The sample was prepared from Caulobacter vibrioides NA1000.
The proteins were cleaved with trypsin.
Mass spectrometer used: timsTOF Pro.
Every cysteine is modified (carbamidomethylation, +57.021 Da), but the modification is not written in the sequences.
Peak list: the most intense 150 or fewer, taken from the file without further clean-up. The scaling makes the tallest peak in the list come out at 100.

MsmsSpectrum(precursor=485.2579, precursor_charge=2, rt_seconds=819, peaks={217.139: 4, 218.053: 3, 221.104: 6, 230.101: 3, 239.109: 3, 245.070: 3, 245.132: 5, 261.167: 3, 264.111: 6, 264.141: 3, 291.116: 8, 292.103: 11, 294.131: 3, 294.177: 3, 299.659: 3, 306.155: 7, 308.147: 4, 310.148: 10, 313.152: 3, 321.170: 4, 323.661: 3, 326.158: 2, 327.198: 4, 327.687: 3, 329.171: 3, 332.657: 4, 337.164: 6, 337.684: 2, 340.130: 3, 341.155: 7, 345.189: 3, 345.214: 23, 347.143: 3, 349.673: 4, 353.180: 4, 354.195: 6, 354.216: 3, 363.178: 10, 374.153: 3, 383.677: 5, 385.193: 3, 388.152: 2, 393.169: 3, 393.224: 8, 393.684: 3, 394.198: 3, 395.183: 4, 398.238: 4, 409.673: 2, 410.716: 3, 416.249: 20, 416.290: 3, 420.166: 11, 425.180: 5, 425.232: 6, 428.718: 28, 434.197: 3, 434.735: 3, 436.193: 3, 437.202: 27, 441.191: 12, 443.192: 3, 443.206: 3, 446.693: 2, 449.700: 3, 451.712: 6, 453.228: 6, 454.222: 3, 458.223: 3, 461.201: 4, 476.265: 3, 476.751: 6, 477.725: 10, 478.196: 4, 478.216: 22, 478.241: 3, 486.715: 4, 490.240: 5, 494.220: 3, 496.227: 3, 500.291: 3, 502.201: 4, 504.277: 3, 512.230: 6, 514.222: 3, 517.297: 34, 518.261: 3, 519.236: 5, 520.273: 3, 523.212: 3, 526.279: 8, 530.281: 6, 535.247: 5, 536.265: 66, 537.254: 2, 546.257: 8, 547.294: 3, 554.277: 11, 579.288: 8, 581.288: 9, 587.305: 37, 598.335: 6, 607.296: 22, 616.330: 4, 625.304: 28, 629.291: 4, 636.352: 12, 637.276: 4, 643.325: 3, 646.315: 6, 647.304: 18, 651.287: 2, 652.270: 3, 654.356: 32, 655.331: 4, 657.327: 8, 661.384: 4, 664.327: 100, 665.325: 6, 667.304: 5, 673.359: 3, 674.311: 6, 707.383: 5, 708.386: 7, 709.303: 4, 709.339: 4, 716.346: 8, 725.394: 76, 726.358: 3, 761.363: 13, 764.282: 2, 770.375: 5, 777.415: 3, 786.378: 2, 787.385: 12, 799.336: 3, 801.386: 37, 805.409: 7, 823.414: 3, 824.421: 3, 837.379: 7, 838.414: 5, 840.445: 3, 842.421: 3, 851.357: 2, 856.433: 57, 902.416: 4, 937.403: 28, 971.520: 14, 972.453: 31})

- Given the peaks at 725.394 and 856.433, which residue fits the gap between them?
  The observed gap, 131.039, agrees with the residue mass of methionine (M), 131.040.

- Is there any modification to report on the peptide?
  No, none to report.

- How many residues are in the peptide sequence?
  Residue count: 9.

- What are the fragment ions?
  725.39 -> y7, 536.27 -> b5-H2O, 856.43 -> y8, 517.30 -> y5, 654.36 -> y6, 625.30 -> b6, 428.72 -> y8++, 345.21 -> y3, 607.30 -> b6-H2O, 416.25 -> y4, 441.19 -> MAHT internal, 636.35 -> y6-H2O, 554.28 -> b5, 310.15 -> AHT internal, 526.28 -> a5, 805.41 -> b8-H2O, 354.20 -> y7-H2O++, 453.23 -> b4, 476.75 -> p-NH3++, 425.23 -> a4, 707.38 -> y7-H2O, 245.13 -> b2, 838.41 -> y8-H2O, 398.24 -> y4-H2O, 327.20 -> y3-H2O, 217.14 -> a2, 823.41 -> b8

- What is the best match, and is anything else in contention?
  LMAHTAPTK
Assignment confidence: 90%

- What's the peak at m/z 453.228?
  What appears at m/z 453.228 is b4, namely the first 4 residues (LMAH), charge 1+.